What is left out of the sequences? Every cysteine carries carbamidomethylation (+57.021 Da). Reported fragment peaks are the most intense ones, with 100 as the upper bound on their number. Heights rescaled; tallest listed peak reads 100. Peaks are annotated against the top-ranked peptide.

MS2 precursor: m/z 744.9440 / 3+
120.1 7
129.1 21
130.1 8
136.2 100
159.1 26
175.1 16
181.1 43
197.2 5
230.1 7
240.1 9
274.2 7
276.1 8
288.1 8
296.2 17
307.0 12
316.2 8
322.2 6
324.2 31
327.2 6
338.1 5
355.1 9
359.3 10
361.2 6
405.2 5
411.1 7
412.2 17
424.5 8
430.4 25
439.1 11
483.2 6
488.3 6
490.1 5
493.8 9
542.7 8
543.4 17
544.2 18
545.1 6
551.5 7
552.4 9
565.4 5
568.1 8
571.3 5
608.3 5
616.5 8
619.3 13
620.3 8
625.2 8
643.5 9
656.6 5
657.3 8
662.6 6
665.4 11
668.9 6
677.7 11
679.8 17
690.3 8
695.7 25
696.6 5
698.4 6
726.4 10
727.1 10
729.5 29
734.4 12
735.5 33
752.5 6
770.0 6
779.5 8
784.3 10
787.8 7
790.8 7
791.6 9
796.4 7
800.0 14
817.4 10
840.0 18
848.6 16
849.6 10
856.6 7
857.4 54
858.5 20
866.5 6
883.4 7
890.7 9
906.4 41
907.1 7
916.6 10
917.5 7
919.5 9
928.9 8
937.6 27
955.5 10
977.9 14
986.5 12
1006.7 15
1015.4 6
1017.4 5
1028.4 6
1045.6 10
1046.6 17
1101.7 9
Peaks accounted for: y1 +R = 175.1; y2 +L = 288.1; y3 +A = 359.3; y4 +A = 430.4; y5 +I = 543.4; y6 +W = 729.5; y7 +E = 858.5; y8++ +K = 493.8; y9 +D = 1101.7; y9++ = 551.5; y15++ = 955.5; b2 +YC = 324.2; b3 +D = 439.1; b4 +E = 568.1; y11-H3PO4++ = 643.5; y15-H3PO4++ = 906.4; b14-H2O++ = 928.9; a2 = 296.2; a3 = 411.1; y8 or y16-H3PO4++ = 986.5; immonium Y = 136.2; immonium W = 159.1
Potential peptides:
- YCDEDS[Phospho]DS[Phospho]DKEWIAALR, probability 0.99
Molecular formula: C87H131N23O40P2S
Calculated mass: 2231.8120 Da
Precursor error: -0.8 ppm
Share of listed intensity explained: 34%
Bonds covered: 12 of 16
Observed mass: 2231.810 Da
Order not shown by the fragments: Y1-C2, D5-S8

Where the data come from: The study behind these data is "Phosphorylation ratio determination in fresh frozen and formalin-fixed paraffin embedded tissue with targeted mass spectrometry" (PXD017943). Organism of origin: Homo sapiens. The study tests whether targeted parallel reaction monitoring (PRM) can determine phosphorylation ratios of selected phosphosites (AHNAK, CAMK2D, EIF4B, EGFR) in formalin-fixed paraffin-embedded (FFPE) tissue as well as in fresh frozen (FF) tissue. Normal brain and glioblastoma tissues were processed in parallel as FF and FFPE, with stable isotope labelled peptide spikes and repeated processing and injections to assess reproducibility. Recorded for this sample: material: fresh frozen brain tissue; clinical group: glioblastoma multiforme. Instrument of acquisition: Orbitrap Fusion Lumos. The fragment scans are low resolution (about ±0.5 m/z).